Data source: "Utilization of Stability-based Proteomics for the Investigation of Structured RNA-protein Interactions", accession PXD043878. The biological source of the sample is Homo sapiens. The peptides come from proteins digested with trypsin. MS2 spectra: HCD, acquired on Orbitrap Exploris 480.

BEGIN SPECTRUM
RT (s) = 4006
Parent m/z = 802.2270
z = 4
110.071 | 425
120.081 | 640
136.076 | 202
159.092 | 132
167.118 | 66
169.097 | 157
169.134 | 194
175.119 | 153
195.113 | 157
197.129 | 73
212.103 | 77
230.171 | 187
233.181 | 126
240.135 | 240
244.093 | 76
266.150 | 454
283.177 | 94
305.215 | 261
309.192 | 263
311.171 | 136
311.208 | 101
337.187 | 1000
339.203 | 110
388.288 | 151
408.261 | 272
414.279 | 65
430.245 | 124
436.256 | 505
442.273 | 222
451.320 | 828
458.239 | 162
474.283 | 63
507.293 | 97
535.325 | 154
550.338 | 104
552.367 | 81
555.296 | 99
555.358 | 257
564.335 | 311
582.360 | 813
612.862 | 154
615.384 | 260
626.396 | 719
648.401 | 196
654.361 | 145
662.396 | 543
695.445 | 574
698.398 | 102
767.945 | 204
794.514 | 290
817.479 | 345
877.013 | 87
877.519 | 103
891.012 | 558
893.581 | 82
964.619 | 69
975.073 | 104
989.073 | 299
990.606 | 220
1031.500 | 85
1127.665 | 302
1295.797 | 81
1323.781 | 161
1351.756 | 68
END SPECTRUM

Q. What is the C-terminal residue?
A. Residue: lysine (K).

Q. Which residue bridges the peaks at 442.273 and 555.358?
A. A difference of 113.085 is observed; it matches leucine or isoleucine (L/I), residue mass 113.084.

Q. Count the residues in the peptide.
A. It contains 26 residues.

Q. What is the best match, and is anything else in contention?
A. {"(tmtpro)-HLAPPGLHPVPGGVFPVPPAAVVLMK(tmtpro)": "99%"}

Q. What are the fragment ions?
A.
337.187 PPAA internal
451.320 y1
582.360 y2
626.396 b3
120.081 immonium F
695.445 y3
891.012 b15^2
662.396 b10^2
436.256 PPAAV internal
266.150 APP internal
110.071 immonium H
817.479 b14^2
564.335 b8^2
1127.665 b8
989.073 b17^2
794.514 y4
305.215 cleaved tag
615.384 y9^2
555.358 b2
240.135 PAA internal
442.273 b1
990.606 b7
767.945 b13^2
169.134 PV-CO internal
458.239 PGGVF internal
1323.781 b10
169.097 AP internal
195.113 PP internal
612.862 b9^2
535.325 PPAAVV internal
311.171 VPGG internal
339.203 PAAV internal
877.519 b6
555.296 PGGVFP internal
507.293 PVPGGV internal
893.581 y5
1295.797 a10
212.103 PGG internal
197.129 PV internal
964.619 y6
167.118 PP-CO internal
414.279 a1
474.283 b11^3

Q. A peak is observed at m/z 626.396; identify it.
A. m/z 626.396: b3, the first 3 residues (HLA), charge 1+.

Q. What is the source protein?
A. Cleavage stimulation factor subunit 3 (CSTF3, Q12996), residues 596 to 621.